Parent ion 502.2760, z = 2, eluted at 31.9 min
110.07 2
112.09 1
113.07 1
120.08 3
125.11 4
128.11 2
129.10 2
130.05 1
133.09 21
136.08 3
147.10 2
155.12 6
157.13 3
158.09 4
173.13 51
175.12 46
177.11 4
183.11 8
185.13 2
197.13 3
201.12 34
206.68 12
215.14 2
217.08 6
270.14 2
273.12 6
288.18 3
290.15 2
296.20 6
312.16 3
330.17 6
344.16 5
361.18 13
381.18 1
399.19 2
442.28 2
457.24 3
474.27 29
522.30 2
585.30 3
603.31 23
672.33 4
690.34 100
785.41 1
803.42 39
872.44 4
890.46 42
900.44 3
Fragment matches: 112.09 is imm R-NH3; 157.13 is int LA-CO; 158.09 is y1-NH3; 173.13 is a2; 175.12 is y1; 183.11 is b2-H2O; 185.13 is int LA; 201.12 is b2; 217.08 is int SE; 273.12 is y2-NH3; 290.15 is y2; 296.20 is b3-H2O; 312.16 is int ISE-H2O; 330.17 is int ISE; 344.16 is y3-NH3; 361.18 is y3; 457.24 is y4-NH3; 474.27 is y4; 585.30 is y5-H2O; 603.31 is y5; 672.33 is y6-H2O; 690.34 is y6; 785.41 is y7-H2O; 803.42 is y7; 872.44 is y8-H2O; 890.46 is y8
Candidates, best first:
1) LSISELADR | 0.99
Modifications: none; Formula: C42H74N12O16; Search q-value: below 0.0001; Order not shown by the fragments: none

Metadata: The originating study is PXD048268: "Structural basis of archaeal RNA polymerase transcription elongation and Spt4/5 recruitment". The sample material stems from Pyrococcus furiosus. Recorded for this sample: material: His-tag affinity eluate from cell lysate; genotype: His-tagged rpoD (RNA polymerase subunit D); treatment: pulldown bait: His-tagged RNA polymerase; time: 12 hours growth; medium: half-strength SME with yeast extract, peptone, pyruvate; setting: 95 °C, anaerobic. Peptides were generated by digestion with trypsin. Instrument = Q Exactive HF.